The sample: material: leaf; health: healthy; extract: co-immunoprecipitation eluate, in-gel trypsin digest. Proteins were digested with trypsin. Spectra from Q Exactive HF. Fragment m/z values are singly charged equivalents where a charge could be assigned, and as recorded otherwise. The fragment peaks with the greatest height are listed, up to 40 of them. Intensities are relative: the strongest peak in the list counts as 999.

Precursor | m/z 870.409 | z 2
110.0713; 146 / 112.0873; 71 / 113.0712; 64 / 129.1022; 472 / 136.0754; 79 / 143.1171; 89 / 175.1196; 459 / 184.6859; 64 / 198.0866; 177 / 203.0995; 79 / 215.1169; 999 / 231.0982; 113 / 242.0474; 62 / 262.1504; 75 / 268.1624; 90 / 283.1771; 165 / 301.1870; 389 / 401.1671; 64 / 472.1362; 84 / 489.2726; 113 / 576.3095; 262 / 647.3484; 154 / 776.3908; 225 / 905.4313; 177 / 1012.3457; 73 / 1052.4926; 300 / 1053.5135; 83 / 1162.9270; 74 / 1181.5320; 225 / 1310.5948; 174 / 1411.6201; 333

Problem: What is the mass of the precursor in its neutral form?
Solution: That works out to 1738.803 Da: (m/z − 1.00728) × 2.

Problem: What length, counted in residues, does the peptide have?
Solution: 16 residues.

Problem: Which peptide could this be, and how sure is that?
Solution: GTGITEEFEEASVQSR - 0.99

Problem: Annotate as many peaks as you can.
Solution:
m/z 112.0873: imm R-NH3
m/z 175.1196: y1
m/z 198.0866: b3-H2O
m/z 231.0982: int TE
m/z 262.1504: y2
m/z 489.2726: y4
m/z 576.3095: y5
m/z 647.3484: y6
m/z 776.3908: y7
m/z 905.4313: y8
m/z 1052.4926: y9
m/z 1181.5320: y10
m/z 1310.5948: y11
m/z 1411.6201: y12

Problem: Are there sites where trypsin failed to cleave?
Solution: No site was missed.